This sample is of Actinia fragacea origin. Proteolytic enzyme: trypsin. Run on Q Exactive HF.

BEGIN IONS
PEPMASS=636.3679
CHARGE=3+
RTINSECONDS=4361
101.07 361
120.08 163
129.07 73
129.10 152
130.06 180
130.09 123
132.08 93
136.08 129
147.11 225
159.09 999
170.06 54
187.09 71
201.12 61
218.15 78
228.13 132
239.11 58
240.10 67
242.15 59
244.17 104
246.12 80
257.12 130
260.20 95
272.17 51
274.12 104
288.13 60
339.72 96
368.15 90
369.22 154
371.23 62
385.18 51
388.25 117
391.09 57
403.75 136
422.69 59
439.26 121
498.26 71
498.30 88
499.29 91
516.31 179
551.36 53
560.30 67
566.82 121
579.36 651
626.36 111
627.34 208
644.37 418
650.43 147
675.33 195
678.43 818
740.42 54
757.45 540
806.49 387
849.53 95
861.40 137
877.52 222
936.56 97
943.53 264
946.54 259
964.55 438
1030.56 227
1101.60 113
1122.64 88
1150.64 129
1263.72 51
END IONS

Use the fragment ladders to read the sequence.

Precursor neutral mass is 1906.082 Da (m/z 636.3679, charge state 3+).

y fragments, read from the C-terminus, starting with one water and one proton (19.018):
y1 147.11: +128.09 = K
y2 260.20: +113.09 = L/I
y3 388.25: +128.05 = Q
y4 516.31: +128.06 = Q
y5 644.37: +128.06 = Q
y6 757.45: +113.08 = L/I
y7 943.53: +186.08 = W
y8 1030.56: +87.03 = S
y9 1101.60: +71.04 = A
Last y -> MH+ (whole peptide): 805.49 = a stretch that the mass alone does not identify

Here is the b series, read from the N-terminus and starting from a proton (1.007):
b 369.22: +368.21 = a stretch that the mass alone does not identify
b 579.36: +210.14 = a gap that could be L/I + P
b 678.43: +99.07 = V
b 806.49: +128.06 = Q
b 877.52: +71.03 = A
b 964.55: +87.03 = S
b 1150.64: +186.09 = W
b 1263.72: +113.08 = L/I

That gives [368.21][210.14]VQASWLQQQLK; these steps do not settle the rest. Each L may be isoleucine.

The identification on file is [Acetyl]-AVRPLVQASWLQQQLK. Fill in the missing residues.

368.21: [Acetyl]-AVR, 368.217 by calculation
210.14: PL, 210.137 by calculation
Its calculated mass is 1906.079 Da, and the precursor gives 1906.082.

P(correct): 99%
Fragment annotation:
147.11 y1
260.20 y2
388.25 y3
516.31 y4
644.37 y5
757.45 y6
943.53 y7
1030.56 y8
1101.60 y9
369.22 b3
579.36 b5
678.43 b6
339.72 b6(2+)
806.49 b7
403.75 b7(2+)
877.52 b8
439.26 b8(2+)
964.55 b9
1150.64 b10
1263.72 b11
129.10 y1-H2O
130.09 y1-NH3
371.23 y3-NH3
498.30 y4-H2O
499.29 y4-NH3
627.34 y5-NH3
740.42 y6-NH3
946.54 b9-H2O
566.82 b10-H2O(2+)
551.36 a5
650.43 a6
849.53 a8
936.56 a9
1122.64 a10
228.13 VQ internal
242.15 LQ internal
246.12 SW-CO internal
257.12 QQ internal
274.12 SW internal
385.18 QQQ internal
498.26 LQQQ internal
101.07 imm Q
159.09 imm W